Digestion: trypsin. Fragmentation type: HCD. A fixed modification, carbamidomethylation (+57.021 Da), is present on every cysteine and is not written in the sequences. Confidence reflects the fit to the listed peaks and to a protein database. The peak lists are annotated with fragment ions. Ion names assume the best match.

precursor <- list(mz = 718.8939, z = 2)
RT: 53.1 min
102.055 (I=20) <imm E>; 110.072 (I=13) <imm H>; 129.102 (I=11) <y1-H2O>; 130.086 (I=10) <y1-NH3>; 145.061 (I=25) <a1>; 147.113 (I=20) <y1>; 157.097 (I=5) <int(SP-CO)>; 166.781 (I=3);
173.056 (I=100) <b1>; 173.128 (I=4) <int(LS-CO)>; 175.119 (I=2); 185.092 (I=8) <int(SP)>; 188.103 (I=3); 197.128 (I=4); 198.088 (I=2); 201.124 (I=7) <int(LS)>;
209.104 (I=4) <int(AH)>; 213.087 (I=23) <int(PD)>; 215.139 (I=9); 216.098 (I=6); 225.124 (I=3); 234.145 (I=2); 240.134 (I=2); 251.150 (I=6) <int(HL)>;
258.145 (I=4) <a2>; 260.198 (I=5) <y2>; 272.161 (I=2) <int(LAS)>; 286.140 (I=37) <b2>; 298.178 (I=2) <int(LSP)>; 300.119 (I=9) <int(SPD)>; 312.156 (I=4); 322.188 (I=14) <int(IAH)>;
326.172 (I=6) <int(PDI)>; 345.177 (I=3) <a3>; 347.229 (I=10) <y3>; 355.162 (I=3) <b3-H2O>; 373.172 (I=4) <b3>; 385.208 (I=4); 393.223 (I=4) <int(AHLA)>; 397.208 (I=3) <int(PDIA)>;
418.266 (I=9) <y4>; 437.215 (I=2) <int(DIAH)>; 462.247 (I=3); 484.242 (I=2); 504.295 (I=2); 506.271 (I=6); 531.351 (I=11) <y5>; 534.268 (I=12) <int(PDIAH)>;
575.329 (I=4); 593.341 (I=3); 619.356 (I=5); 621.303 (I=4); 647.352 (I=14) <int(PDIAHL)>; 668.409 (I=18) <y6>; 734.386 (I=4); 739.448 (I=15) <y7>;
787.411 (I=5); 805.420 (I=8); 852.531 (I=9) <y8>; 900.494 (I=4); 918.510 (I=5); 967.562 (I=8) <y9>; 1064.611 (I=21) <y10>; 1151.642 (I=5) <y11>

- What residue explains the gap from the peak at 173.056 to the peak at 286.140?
  The peaks are 113.084 apart, matching leucine or isoleucine (L/I) with residue mass 113.084.

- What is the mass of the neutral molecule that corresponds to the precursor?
  Take the m/z, subtract 1.00728, multiply what remains by 2, and you get 1435.773 Da.

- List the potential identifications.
  (carb)-ELSPDIAHLASLK
Posterior probability: 99%

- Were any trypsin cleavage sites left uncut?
  No site was missed.

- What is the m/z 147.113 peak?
  Ion y1 is the peak at m/z 147.113: the last residue (K), charge 1+.

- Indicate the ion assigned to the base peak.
  The annotation at m/z 173.056 is b1, which stands for the first residue (E), charge 1+.

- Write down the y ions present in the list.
  y1, y2, y3, y4, y5, y6, y7, y8, y9, y10 and y11.